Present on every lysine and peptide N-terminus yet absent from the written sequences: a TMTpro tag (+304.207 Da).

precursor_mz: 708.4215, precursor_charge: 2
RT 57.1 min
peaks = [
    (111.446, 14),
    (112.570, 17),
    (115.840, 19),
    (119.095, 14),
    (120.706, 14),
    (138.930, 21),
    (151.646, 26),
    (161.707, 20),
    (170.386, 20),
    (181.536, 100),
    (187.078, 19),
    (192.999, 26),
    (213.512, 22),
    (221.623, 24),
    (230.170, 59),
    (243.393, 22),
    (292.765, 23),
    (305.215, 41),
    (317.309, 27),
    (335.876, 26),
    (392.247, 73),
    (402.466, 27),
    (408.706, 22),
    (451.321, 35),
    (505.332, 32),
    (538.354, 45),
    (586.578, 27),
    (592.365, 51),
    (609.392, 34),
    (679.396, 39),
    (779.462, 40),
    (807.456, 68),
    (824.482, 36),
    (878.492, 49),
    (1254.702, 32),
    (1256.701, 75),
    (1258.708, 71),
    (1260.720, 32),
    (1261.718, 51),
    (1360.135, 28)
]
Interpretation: SLSSQASK - high, 99%
Calculated mass: 1414.8277 Da
Precursor error: +0.5 ppm
Share of listed intensity explained: 38%
Bond coverage: 7 of 7
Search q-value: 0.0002
Protein's organism: Mus musculus
Neutral mass: 1414.828 Da
Annotated peaks:
ion	m/z
cleaved tag	305.215
b1	392.247
y1	451.321
b2	505.332
y2	538.354
b3	592.365
y3	609.392
b4	679.396
a5	779.462
b5	807.456
y5	824.482
b6	878.492

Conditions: The sample was prepared from Mus musculus. Sample details: strain: Ts65Dn x B6C3F1 offspring; material: cerebral cortex synaptic fraction; extract: Triton-insoluble synaptic fraction. Protein digestion was performed with trypsin. The instrument in this experiment was Orbitrap Fusion.